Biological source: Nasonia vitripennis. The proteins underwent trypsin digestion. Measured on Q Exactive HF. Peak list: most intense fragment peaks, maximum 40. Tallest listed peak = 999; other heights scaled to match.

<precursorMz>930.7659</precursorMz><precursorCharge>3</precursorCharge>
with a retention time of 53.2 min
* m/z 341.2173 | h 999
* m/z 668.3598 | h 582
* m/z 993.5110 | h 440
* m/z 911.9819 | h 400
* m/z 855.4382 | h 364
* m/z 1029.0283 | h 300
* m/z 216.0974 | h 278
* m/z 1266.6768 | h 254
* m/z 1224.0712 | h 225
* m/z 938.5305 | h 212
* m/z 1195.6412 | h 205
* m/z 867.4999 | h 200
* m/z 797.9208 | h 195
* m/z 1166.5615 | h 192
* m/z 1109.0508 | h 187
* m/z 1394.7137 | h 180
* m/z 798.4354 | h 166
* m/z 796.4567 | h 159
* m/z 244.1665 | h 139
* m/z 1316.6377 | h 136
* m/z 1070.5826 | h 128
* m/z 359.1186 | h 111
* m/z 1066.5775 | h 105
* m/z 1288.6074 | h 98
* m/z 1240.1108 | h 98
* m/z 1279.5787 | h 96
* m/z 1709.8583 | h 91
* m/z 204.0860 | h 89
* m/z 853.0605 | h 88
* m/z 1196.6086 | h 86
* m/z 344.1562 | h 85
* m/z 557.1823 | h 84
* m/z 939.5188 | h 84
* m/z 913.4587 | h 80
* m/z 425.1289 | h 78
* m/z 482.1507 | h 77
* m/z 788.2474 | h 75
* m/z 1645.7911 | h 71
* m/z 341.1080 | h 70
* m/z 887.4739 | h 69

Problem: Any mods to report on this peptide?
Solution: Yes, report carbamidomethylation on C6.

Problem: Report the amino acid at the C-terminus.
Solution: K (lysine).

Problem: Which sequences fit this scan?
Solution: TNQDDC[Carbamidomethyl]AYLDSLQAEQAAKPTEPPK
Match confidence: 0.99

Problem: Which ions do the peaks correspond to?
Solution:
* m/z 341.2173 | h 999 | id y3
* m/z 668.3598 | h 582 | id y6
* m/z 993.5110 | h 440 | id y18^2+
* m/z 911.9819 | h 400 | id y17^2+
* m/z 855.4382 | h 364 | id y16^2+
* m/z 1029.0283 | h 300 | id y19^2+
* m/z 216.0974 | h 278 | id b2
* m/z 1266.6768 | h 254 | id y12
* m/z 1224.0712 | h 225 | id y22^2+
* m/z 938.5305 | h 212 | id y9
* m/z 1195.6412 | h 205 | id y11
* m/z 867.4999 | h 200 | id y8
* m/z 797.9208 | h 195 | id y15^2+
* m/z 1166.5615 | h 192 | id y21^2+
* m/z 1109.0508 | h 187 | id y20^2+
* m/z 1394.7137 | h 180 | id y13
* m/z 798.4354 | h 166 | id unassigned
* m/z 796.4567 | h 159 | id y7
* m/z 244.1665 | h 139 | id y2
* m/z 1316.6377 | h 136 | id unassigned
* m/z 1070.5826 | h 128 | id unassigned
* m/z 359.1186 | h 111 | id int(QDD)
* m/z 1066.5775 | h 105 | id y10
* m/z 1288.6074 | h 98 | id unassigned
* m/z 1240.1108 | h 98 | id unassigned
* m/z 1279.5787 | h 96 | id y23-NH3^2+
* m/z 1709.8583 | h 91 | id y16
* m/z 204.0860 | h 89 | id unassigned
* m/z 853.0605 | h 88 | id unassigned
* m/z 1196.6086 | h 86 | id unassigned
* m/z 344.1562 | h 85 | id b3
* m/z 557.1823 | h 84 | id b5-NH3
* m/z 939.5188 | h 84 | id unassigned
* m/z 913.4587 | h 80 | id unassigned
* m/z 425.1289 | h 78 | id unassigned
* m/z 482.1507 | h 77 | id unassigned
* m/z 788.2474 | h 75 | id b7-NH3
* m/z 1645.7911 | h 71 | id unassigned
* m/z 341.1080 | h 70 | id unassigned
* m/z 887.4739 | h 69 | id unassigned